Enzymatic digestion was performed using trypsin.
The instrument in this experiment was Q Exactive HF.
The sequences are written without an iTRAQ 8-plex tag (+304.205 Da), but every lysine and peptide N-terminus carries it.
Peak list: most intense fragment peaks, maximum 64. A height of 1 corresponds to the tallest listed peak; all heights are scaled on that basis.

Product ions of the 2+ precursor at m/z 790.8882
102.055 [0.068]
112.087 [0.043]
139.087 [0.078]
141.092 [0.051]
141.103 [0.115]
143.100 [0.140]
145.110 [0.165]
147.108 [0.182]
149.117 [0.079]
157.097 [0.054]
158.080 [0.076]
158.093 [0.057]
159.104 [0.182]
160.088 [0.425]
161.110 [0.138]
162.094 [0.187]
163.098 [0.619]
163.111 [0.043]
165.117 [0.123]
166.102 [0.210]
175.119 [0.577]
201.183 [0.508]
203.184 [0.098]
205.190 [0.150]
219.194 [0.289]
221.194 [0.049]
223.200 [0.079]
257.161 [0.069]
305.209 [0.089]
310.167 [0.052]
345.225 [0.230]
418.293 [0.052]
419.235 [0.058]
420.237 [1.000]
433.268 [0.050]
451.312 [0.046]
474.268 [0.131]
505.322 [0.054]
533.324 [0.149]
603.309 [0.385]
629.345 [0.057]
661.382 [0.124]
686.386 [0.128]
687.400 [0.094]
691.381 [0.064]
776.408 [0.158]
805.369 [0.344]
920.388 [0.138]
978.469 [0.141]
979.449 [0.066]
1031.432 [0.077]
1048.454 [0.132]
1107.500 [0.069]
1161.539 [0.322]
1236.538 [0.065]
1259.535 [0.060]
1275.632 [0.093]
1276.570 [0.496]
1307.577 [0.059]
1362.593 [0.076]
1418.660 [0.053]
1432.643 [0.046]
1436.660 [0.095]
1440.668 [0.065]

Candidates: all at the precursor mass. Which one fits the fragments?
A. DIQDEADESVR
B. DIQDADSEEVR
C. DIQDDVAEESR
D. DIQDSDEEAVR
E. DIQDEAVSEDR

Choice D, DIQDSDEEAVR.

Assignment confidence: secure
Peak labels:
102.055  immonium E
112.087  immonium R-NH3
158.093  y1-NH3+
175.119  y1+
257.161  y2-NH3+
345.225  y3+
420.237  b1+
474.268  y4+
533.324  b2+
603.309  y5+
661.382  b3+
776.408  b4+
805.369  y7+
920.388  y8+
978.469  b6+
1031.432  y9-NH3+
1048.454  y9+
1107.500  b7+
1161.539  y10+